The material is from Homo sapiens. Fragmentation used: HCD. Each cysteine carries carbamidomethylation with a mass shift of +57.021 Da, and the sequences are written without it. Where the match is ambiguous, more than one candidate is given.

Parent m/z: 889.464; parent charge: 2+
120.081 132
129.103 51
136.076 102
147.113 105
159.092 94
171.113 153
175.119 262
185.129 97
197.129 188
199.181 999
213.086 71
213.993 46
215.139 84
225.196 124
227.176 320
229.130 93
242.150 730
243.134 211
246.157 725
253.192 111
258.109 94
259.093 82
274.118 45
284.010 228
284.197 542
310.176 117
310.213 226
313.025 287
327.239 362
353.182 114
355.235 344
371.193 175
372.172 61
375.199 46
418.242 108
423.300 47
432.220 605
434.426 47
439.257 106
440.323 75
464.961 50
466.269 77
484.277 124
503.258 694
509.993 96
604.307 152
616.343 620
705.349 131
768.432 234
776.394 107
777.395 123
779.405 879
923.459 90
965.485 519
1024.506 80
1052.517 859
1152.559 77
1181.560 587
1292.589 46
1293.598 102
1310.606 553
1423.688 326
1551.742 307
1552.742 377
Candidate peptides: {"LIGALEESWYLAGEAR": "high"}
Chemical formula: C81H124N20O25; Cleavages seen: 14 of 15; Source protein: Phenylethanolamine N-methyltransferase (PNMT, P11086); Protein positions: 213-228; Organism: Homo sapiens
Assignments:
175.119 y1
246.157 y2
375.199 y3
432.220 y4
503.258 y5
616.343 y6
779.405 y7
965.485 y8
1052.517 y9
1181.560 y10
1310.606 y11
1423.688 y12
1551.742 y14
227.176 b2
284.197 b3
355.235 b4
229.130 y2-NH3
1292.589 y11-H2O
199.181 a2
327.239 a4
171.113 internal IG
185.129 internal AL
215.139 internal LE-CO
242.150 internal IGA
243.134 internal LE
258.109 internal AGE
259.093 internal EE
274.118 internal SW
371.193 internal GALE
136.076 Imm-Y
159.092 Imm-W
1552.742 y14 M+1